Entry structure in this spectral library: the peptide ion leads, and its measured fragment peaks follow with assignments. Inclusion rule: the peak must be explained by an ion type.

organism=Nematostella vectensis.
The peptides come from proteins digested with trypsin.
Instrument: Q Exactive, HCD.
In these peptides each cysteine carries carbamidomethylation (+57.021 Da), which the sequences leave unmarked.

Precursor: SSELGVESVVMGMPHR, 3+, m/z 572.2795
• 129.102 | 64 [internal GV-CO]
• 143.118 | 63 [internal LG-CO]
• 147.076 | 29 [a2+]
• 157.061 | 41 [b2-H2O+]
• 157.097 | 22 [internal GV]
• 158.092 | 5 [y1-NH3+]
• 159.112 | 9 [internal SV-CO]
• 171.113 | 16 [internal LG]
• 171.149 | 12 [internal VV-CO]
• 175.072 | 27 [b2+]
• 175.119 | 37 [y1+]
• 187.108 | 9 [internal SV]
• 189.087 | 5 [internal SE-CO]
• 199.071 | 26 [internal SE-H2O]
• 199.145 | 17 [internal VV]
• 201.123 | 7 [internal VE-CO]
• 205.119 | 9 [y3++]
• 215.139 | 15 [internal EL-CO]
• 217.082 | 16 [internal SE]
• 225.123 | 8 [internal EL-H2O]
• 229.118 | 10 [internal VE]
• 235.119 | 6 [internal PH]
• 243.133 | 14 [internal EL]
• 286.103 | 65 [b3-H2O+]
• 286.139 | 6 [internal GVE]
• 288.136 | 5 [internal VMG]
• 298.139 | 11 [internal VES-H2O]
• 300.156 | 6 [internal ELG]
• 304.114 | 30 [b3+]
• 316.150 | 8 [internal VES]
• 364.669 | 7 [y6++]
• 373.172 | 9 [internal GVES]
• 392.203 | 7 [y3-NH3+]
• 409.231 | 59 [y3+]
• 415.220 | 5 [internal VESV]
• 417.197 | 7 [b4+]
• 540.272 | 12 [y4+]
• 597.292 | 100 [y5+]
• 728.333 | 94 [y6+]
• 827.400 | 81 [y7+]
• 926.467 | 15 [y8+]
• 1013.500 | 26 [y9+]
• 1142.544 | 15 [y10+]
Conf.: 99%

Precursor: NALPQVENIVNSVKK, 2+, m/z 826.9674
• 129.102 | 37 [y1-H2O+]
• 130.086 | 6 [y1-NH3+]
• 147.113 | 21 [y1+]
• 158.092 | 25 [a2+]
• 186.087 | 51 [b2+]
• 275.207 | 6 [y2+]
• 281.161 | 12 [b3-H2O+]
• 282.144 | 14 [b3-NH3+]
• 299.171 | 61 [b3+]
• 325.186 | 15 [internal PQV]
• 575.353 | 5 [y5+]
• 669.375 | 7 [y12-NH3++]
• 674.427 | 10 [y6+]
• 677.887 | 100 [y12++]
• 734.428 | 6 [y13++]
• 901.552 | 5 [y8+]
• 1030.584 | 16 [y9+]
• 1129.653 | 15 [y10+]
• 1354.770 | 99 [y12+]
Conf.: 99%

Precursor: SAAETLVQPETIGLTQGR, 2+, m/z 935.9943
• 159.076 | 6 [b2+]
• 175.119 | 8 [y1+]
• 201.087 | 6 [internal AE]
• 215.139 | 6 [internal TL]
• 228.134 | 6 [internal VQ]
• 230.114 | 9 [b3+]
• 232.139 | 2 [y2+]
• 284.122 | 3 [internal AET-H2O]
• 302.134 | 3 [internal AET]
• 341.147 | 2 [b4-H2O+]
• 359.156 | 6 [b4+]
• 360.198 | 2 [y3+]
• 442.194 | 14 [b5-H2O+]
• 460.202 | 6 [b5+]
• 461.247 | 5 [y4+]
• 545.294 | 3 [a6+]
• 555.277 | 21 [b6-H2O+]
• 573.288 | 16 [b6+]
• 591.317 | 2 [y11-H2O++]
• 631.351 | 15 [y6+]
• 654.343 | 13 [b7-H2O+]
• 672.358 | 13 [b7+]
• 744.432 | 2 [y7+]
• 800.407 | 5 [b8+]
• 845.478 | 3 [y8+]
• 974.529 | 3 [y9+]
• 1071.577 | 100 [y10+]
• 1181.637 | 3 [y11-H2O+]
• 1182.610 | 13 [y11-NH3+]
• 1199.639 | 42 [y11+]
• 1298.708 | 30 [y12+]
• 1411.794 | 9 [y13+]
• 1512.840 | 3 [y14+]
Conf.: 99%